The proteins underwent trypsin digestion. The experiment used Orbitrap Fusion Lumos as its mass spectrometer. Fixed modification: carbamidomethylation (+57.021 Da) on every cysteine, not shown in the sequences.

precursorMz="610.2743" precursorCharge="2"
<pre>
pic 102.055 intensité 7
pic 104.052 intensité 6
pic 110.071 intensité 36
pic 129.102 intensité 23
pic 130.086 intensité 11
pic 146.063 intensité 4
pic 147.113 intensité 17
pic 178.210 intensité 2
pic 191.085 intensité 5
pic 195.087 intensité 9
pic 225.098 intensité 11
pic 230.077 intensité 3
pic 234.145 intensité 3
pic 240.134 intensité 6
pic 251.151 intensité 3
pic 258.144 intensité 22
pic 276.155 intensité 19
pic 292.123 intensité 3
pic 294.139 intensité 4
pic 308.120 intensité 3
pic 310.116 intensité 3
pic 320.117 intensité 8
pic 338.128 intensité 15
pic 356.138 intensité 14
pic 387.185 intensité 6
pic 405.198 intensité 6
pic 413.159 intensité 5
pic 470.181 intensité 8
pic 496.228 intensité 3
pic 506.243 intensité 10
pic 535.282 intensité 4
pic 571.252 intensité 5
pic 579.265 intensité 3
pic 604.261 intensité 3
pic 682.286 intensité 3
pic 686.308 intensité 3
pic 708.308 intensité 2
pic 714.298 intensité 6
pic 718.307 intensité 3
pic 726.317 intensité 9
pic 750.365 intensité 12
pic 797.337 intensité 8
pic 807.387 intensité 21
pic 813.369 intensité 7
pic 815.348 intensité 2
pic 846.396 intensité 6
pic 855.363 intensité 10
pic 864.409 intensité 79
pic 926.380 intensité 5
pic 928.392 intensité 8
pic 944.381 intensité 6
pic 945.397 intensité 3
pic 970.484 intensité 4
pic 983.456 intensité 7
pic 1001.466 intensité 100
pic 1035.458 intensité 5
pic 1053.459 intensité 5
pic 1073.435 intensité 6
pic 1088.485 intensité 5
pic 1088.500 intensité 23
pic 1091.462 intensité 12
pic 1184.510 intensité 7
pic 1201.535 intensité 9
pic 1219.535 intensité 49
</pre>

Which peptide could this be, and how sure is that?
- MSHGGPFTEEK [0.99]

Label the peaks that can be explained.
102.055	imm. E
104.052	imm. M
110.071	imm. H
129.102	y1-18
130.086	y1-17
147.113	y1
191.085	a2
195.087	internal HG
225.098	internal SH
258.144	y2-18
276.155	y2
338.128	b3-18
356.138	b3
387.185	y3-18
405.198	y3
413.159	b4
470.181	b5
506.243	y4
604.261	internal PFTEE
686.308	a7
714.298	b7
750.365	y6
797.337	b8-18
807.387	y7
815.348	b8
846.396	y8-18
864.409	y8
926.380	b9-18
983.456	y9-18
1001.466	y9
1073.435	b10
1088.500	y10
1219.535	precursor

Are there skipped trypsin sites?
No site was missed.

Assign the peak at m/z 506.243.
At m/z 506.243: y4, corresponding to the last 4 residues (TEEK), charge 1+.

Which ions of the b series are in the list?
b3, b4, b5, b7, b8 and b10.

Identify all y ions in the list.
y1, y2, y3, y4, y6, y7, y8, y9 and y10.